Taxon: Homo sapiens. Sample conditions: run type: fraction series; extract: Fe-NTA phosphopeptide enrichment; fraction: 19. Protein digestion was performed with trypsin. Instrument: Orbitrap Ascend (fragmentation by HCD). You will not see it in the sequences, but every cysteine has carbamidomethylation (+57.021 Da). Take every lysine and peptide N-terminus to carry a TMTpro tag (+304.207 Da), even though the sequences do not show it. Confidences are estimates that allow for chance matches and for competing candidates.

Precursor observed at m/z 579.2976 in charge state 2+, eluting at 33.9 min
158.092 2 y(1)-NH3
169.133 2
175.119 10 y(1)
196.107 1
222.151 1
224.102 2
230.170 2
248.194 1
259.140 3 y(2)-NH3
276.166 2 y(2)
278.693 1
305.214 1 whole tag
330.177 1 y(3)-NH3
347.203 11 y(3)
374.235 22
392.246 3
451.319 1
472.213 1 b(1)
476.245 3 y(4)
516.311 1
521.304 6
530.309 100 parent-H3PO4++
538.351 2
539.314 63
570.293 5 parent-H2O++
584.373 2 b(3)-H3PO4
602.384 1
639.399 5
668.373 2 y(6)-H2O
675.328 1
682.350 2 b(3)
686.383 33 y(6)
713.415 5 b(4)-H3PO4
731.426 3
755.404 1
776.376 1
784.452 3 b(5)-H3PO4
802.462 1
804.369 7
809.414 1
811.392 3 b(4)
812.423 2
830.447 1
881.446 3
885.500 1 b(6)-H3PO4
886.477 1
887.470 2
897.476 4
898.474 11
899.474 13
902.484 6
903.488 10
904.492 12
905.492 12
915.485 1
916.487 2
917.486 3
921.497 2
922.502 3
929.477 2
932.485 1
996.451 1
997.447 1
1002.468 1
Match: S[+79.9663]PLEATR
How sure: firm
Modifications: phosphorylation on S1
Calculated monoisotopic mass: 1156.5814 Da
Share of listed intensity explained: 46%
Protein match: Zinc finger protein 592 (ZNF592, Q92610)
Position in protein: 334-340
Species: Homo sapiens
Measured neutral mass: 1156.581 Da
Residues whose order the peaks leave open: P2-L3